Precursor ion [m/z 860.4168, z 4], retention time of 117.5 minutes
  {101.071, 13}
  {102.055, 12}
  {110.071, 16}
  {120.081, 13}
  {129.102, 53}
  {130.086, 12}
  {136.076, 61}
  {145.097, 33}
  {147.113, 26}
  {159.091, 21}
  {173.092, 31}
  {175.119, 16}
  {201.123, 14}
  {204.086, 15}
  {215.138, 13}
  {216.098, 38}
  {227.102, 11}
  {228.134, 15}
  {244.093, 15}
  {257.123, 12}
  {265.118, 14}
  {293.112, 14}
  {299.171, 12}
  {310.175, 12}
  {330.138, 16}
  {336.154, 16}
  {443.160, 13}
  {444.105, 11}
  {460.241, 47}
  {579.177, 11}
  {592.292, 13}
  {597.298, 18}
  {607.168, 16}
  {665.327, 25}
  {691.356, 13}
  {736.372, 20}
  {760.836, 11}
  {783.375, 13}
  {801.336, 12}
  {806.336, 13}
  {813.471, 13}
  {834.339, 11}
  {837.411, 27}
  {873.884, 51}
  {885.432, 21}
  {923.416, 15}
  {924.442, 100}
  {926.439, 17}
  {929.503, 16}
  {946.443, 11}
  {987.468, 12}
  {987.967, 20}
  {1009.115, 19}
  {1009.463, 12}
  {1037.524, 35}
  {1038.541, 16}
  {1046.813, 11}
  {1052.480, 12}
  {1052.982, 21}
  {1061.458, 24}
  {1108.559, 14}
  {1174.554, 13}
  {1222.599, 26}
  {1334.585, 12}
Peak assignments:
147.113: y1 +K
665.327: y6
736.372: y7 +A
837.411: y8 +T
924.442: y9 +S
1037.524: y10 +I
1108.559: y11 +A
1222.599: y12 +N
216.098: b2 +TN
330.138: b3 +N
885.432: b7
987.967: b16 2+
1052.480: b17 2+ +E
129.102: y1-H2O
130.086: y1-NH3
926.439: y17-H2O 2+
299.171: int INA
101.071: immonium Q
102.055: immonium E
136.076: immonium Y
159.091: immonium W
1052.982: b17 2+ iso1
Rank 1: TNNWVNRPPTLM[Oxidation]EQYNEINAISTAC[Propionamide]SSGLK
Confidence: outside chance
Could also be: none found

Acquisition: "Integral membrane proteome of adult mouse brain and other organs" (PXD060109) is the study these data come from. Sampled organism(s): Mus musculus. Sample details: genotype: wild type; material: intestine; extract: integral membrane fraction (carbonate-extracted); time: adult. The proteins underwent trypsin digestion.